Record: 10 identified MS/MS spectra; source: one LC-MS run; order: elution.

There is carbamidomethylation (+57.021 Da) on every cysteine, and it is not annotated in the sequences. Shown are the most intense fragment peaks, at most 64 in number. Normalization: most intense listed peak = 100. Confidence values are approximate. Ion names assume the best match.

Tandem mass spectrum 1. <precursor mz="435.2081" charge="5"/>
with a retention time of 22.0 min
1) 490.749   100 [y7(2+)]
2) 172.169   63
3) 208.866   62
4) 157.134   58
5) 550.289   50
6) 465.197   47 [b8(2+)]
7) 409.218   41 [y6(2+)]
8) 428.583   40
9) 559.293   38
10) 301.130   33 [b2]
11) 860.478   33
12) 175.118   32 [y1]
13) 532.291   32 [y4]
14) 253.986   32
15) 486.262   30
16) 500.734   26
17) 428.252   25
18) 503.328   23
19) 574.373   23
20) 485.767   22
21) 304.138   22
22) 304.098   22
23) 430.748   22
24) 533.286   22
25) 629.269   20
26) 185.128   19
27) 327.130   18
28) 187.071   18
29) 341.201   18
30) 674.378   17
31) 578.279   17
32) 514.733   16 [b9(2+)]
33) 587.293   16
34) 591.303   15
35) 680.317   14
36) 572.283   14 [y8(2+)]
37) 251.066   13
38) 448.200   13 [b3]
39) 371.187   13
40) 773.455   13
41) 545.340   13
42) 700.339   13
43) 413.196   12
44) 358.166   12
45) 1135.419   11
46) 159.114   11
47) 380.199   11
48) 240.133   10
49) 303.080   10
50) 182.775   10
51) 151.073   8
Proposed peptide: YHFTGHEGVYYERPPYR selected as M+1 (secure, 99%)
Monoisotopic mass: 2170.0021 Da

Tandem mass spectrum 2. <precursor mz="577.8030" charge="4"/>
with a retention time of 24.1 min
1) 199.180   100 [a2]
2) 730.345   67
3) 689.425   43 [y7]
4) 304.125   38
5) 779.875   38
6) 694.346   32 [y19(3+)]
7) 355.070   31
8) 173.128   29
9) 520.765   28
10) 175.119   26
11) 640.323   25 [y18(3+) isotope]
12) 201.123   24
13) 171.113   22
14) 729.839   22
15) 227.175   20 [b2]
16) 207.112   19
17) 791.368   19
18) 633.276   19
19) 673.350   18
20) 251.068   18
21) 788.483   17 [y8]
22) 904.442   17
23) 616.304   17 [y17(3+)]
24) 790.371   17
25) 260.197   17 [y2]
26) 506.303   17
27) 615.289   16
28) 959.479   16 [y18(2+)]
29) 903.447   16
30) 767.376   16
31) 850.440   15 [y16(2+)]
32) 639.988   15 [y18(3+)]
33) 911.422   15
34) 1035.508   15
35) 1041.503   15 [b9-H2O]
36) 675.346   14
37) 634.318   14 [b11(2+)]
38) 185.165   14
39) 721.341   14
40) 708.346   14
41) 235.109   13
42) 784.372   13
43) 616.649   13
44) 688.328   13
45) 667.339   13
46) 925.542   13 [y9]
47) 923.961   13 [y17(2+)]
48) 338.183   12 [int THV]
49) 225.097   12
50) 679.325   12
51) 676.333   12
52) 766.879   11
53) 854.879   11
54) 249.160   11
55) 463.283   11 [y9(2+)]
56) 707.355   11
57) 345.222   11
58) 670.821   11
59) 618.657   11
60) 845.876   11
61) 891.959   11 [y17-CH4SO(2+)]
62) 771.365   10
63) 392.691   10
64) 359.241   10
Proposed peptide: LIYAM(ox)NTHVHADHVTGTGILK selected as M+1 (probable, 85%) or other (outside chance, 15%)
Monoisotopic mass: 2306.1841 Da

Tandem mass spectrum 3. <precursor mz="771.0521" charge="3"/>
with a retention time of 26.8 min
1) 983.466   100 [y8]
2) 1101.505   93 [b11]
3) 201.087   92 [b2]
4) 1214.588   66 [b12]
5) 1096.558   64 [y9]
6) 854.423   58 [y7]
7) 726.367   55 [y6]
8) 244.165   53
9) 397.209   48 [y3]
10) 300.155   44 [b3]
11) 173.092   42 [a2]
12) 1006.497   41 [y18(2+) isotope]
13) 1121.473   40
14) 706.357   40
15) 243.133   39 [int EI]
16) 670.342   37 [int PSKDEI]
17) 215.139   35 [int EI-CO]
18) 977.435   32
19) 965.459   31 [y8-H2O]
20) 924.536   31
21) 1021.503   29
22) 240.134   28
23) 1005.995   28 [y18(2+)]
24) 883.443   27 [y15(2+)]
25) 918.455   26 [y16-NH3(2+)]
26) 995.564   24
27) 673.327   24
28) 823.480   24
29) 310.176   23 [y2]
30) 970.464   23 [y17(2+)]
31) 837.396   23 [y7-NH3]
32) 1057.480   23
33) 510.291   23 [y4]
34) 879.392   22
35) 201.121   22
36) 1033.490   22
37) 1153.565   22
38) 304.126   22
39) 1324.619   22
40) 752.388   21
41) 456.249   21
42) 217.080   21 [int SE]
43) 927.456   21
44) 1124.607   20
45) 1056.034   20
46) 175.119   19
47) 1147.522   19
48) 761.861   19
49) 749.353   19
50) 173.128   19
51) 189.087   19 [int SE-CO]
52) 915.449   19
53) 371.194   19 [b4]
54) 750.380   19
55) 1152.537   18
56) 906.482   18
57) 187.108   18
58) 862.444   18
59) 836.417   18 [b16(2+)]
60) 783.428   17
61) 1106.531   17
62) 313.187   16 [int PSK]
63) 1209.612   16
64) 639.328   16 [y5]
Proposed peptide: AEVASSPSKDEIIEQSELSYK selected as M+1 (secure, 99%)
Monoisotopic mass: 2309.1275 Da

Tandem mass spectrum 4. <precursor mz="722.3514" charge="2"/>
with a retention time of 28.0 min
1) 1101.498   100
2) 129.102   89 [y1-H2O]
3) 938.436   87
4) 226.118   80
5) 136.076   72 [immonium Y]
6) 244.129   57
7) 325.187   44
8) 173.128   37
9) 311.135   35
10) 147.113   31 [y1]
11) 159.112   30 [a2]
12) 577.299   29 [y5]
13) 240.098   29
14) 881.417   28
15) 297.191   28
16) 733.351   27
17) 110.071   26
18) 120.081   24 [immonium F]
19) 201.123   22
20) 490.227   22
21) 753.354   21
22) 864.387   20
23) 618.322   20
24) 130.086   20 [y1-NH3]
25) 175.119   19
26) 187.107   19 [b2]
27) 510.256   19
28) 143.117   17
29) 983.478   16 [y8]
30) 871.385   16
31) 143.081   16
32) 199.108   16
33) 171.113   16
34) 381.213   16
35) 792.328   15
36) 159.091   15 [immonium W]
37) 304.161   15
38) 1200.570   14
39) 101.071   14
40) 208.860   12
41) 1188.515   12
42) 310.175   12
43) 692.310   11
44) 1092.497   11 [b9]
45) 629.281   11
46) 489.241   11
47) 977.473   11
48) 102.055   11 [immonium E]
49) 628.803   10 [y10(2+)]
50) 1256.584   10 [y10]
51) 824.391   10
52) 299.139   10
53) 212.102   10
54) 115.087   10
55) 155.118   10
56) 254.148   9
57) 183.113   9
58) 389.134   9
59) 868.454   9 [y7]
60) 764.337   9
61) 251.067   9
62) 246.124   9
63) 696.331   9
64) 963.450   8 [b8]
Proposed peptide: SVSWDYKPEGFK selected as M+1 (probable, 90%)
Monoisotopic mass: 1441.6878 Da

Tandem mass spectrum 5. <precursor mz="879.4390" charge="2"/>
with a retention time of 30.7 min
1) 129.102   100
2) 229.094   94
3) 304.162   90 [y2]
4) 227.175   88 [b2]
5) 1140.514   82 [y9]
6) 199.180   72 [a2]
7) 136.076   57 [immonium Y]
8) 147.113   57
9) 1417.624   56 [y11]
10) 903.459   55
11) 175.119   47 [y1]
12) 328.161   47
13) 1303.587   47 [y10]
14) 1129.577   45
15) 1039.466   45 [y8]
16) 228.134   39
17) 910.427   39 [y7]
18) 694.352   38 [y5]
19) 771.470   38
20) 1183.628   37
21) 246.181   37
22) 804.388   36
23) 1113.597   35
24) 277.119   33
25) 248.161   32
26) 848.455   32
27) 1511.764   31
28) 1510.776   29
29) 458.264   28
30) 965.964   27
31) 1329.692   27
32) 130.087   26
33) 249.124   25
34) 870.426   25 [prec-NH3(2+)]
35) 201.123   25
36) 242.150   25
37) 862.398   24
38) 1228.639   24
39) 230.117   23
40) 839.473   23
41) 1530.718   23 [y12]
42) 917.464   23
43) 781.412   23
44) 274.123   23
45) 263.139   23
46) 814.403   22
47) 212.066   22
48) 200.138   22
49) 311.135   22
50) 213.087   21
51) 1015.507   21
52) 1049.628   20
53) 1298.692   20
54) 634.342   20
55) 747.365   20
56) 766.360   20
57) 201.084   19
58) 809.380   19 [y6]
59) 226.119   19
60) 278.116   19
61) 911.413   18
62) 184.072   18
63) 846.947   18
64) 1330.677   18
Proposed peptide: LLLNYTETDFKDER selected as M+1 (secure, 99%)
Monoisotopic mass: 1755.8679 Da

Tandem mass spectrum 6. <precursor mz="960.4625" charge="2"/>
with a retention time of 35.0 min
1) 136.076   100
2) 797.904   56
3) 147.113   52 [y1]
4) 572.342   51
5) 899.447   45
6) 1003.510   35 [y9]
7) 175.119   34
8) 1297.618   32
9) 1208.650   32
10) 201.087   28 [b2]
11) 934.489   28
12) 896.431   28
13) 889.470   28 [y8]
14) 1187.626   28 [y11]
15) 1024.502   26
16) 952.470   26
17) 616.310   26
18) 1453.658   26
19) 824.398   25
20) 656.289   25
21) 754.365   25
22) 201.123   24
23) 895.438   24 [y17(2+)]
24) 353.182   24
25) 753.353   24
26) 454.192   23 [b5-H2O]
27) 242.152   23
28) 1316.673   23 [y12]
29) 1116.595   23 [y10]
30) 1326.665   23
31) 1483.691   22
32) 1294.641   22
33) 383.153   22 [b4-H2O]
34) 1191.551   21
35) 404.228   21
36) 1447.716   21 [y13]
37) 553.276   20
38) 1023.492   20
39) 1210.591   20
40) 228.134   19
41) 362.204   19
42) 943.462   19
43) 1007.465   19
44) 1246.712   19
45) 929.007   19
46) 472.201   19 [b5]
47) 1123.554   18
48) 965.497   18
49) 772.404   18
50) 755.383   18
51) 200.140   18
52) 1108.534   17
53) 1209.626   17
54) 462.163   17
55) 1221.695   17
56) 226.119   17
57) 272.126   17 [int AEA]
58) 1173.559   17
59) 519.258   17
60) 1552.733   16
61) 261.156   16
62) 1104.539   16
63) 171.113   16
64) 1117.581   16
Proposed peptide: EAEAAMEALNGSDLLEQK selected as M+1 (secure, 98%)
Monoisotopic mass: 1917.8990 Da

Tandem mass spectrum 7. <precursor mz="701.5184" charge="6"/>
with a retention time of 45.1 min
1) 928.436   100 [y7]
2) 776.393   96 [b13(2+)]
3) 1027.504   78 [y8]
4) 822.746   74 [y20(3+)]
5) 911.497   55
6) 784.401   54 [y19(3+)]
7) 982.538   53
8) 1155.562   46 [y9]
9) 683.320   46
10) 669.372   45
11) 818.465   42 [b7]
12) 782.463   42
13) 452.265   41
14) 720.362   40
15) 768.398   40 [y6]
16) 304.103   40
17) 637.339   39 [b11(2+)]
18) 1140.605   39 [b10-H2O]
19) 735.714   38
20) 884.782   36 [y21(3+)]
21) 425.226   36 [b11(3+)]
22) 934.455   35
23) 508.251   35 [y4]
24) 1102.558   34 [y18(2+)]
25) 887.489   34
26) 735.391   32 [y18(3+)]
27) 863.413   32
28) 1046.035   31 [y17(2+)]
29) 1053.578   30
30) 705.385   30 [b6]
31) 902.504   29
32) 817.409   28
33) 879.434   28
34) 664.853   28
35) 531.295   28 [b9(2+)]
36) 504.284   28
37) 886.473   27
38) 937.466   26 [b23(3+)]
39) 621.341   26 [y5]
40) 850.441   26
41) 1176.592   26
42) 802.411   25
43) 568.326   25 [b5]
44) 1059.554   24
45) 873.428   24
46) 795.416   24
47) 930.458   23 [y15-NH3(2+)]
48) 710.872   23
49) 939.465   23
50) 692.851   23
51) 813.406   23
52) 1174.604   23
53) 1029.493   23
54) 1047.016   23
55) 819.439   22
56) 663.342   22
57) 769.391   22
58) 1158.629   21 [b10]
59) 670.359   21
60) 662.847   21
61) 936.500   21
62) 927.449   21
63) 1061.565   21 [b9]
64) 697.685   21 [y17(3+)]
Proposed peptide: RNPVTHLKDPDMFWDFITLRPETTHQVCFLFADR selected as M+1 (secure, 99%)
Monoisotopic mass: 4202.0619 Da

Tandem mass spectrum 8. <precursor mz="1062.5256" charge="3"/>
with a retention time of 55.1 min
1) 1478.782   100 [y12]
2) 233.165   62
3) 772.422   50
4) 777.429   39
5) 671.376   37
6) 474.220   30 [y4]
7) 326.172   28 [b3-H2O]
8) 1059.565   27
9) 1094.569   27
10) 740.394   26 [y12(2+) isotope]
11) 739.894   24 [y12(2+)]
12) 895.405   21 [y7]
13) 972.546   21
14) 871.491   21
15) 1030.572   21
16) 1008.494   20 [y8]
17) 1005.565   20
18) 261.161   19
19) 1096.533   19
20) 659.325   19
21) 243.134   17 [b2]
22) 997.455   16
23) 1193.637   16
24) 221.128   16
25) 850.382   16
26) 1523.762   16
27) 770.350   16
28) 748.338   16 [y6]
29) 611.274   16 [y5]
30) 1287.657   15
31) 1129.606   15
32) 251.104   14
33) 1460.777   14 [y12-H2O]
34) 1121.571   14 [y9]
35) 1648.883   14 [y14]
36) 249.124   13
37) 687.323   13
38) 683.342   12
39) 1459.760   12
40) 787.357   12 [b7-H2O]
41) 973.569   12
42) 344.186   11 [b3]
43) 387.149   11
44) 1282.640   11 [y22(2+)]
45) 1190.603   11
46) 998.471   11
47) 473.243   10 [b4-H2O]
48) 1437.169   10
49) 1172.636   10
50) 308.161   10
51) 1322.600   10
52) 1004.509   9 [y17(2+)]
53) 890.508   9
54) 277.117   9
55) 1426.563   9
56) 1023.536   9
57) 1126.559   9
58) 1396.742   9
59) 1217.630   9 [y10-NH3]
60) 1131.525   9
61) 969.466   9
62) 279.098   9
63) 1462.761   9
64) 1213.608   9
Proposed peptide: EITFENAEELTEEGIPFLLLFHHPDDK selected as M+2 (probable, 90%)
Monoisotopic mass: 3182.5448 Da

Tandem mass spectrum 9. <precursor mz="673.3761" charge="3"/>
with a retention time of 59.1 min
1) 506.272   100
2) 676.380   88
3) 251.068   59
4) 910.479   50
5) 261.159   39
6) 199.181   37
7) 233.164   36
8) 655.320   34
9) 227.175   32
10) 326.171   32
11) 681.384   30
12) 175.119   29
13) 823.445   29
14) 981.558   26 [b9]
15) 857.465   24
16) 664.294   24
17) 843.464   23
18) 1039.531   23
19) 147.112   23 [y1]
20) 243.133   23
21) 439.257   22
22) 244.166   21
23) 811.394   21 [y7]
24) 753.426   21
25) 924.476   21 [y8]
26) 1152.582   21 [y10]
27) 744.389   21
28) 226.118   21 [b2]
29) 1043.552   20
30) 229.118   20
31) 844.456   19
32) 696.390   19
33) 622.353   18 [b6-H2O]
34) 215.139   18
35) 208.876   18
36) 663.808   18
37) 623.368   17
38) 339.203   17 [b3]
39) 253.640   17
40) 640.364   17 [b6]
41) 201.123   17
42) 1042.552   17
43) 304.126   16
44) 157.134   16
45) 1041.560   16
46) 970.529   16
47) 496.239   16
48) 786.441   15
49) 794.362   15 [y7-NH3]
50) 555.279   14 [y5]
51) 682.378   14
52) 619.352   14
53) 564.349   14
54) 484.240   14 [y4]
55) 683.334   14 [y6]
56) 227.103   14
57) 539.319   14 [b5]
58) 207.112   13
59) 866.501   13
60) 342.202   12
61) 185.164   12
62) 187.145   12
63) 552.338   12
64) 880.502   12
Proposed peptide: PQLTVTILDLLQQASSYK (secure, 99%)
Monoisotopic mass: 2017.1096 Da
Error: -1.5 ppm

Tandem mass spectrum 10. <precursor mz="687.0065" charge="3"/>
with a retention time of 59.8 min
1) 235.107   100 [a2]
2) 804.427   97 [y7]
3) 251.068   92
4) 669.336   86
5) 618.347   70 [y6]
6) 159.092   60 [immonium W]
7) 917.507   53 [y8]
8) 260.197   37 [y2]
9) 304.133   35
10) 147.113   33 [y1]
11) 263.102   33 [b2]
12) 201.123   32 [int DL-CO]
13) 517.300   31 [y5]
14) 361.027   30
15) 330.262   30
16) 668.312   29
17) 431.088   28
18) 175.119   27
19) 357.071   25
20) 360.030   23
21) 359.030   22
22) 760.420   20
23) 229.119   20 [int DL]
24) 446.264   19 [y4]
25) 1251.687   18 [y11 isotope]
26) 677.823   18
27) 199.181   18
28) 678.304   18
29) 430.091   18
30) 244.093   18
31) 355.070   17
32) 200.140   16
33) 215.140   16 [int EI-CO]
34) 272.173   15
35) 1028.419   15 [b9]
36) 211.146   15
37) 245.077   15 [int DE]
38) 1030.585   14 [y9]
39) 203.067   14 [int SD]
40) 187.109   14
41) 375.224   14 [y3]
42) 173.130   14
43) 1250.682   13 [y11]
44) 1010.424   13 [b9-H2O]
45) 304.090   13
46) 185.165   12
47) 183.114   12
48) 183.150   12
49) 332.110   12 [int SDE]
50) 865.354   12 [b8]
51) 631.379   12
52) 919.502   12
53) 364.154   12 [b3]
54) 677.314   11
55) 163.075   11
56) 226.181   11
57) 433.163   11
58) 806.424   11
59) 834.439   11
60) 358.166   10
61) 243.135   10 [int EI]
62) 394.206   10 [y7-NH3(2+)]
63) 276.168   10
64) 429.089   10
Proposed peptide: DFTSDEIGYLLWTAADLK selected as M+1 (secure, 99%)
Monoisotopic mass: 2056.9993 Da

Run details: Origin (species): Pocillopora acuta. The study asks which coral proteins change at the onset of metamorphosis, from swimming planula to the metamorphosis-committed settler (stage 4). Pools of larvae from distinct brooding Pocillopora acuta parent colonies were sampled at both stages to consider maternal carry-over effects. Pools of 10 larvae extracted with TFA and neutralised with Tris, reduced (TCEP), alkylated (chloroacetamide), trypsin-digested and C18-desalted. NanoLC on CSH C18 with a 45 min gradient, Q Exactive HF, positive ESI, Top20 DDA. Sample details: material: whole larvae (pool of 10); time: stage 4 settler. Digest: trypsin. MS2 spectra: HCD, acquired on Q Exactive HF.